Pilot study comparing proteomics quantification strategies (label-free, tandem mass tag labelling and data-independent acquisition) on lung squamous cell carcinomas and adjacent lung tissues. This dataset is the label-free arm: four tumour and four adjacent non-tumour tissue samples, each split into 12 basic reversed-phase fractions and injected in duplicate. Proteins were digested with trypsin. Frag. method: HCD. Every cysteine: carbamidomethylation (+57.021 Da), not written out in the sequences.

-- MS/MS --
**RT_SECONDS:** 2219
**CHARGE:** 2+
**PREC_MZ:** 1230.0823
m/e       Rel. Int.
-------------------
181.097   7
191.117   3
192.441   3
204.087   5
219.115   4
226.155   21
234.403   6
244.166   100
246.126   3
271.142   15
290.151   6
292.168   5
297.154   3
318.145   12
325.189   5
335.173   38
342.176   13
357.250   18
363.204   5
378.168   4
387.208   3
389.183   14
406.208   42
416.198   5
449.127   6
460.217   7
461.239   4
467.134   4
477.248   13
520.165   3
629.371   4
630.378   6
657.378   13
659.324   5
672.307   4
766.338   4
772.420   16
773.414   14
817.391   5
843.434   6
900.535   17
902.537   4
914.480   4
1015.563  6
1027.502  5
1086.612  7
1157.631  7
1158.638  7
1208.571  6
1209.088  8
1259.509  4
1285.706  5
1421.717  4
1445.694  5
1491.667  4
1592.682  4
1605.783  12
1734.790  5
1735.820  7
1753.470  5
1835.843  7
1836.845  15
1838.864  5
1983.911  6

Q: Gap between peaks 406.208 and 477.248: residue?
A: Gap: 71.040 | Match: alanine (A) | Residue mass: 71.037

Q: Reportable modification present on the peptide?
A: Yes, it carries carbamylation on the N-terminus.

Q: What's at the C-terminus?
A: Lysine, symbol K.

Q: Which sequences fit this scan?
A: (+43.01)-YKAAFTECCQAADKAACLLPK - 99%

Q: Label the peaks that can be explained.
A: 191.12 = internal-AF-CO, 219.12 = internal-AF, 226.16 = y2-H2O, 244.17 = y2, 271.14 = internal-QAA, 290.15 = internal-AAF, 318.15 = b2-NH3, 335.17 = b2, 357.25 = y3, 378.17 = internal-FTE, 387.21 = internal-CLL, 389.18 = b3-NH3, 406.21 = b3, 416.20 = internal-AACL, 449.13 = internal-CCQ, 460.22 = b4-NH3, 477.25 = b4, 520.17 = internal-CCQA, 900.54 = y8, 1015.56 = y9, 1086.61 = y10, 1157.63 = y11, 1158.64 = y11 isotope, 1285.71 = y12, 1605.78 = y14, 1734.79 = y15, 1835.84 = y16, 1836.85 = y16 isotope

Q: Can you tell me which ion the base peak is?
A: m/z 244.166 is identified as y2, representing the last 2 residues (PK), charge 1+.

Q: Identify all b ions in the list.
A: b2, b3 and b4.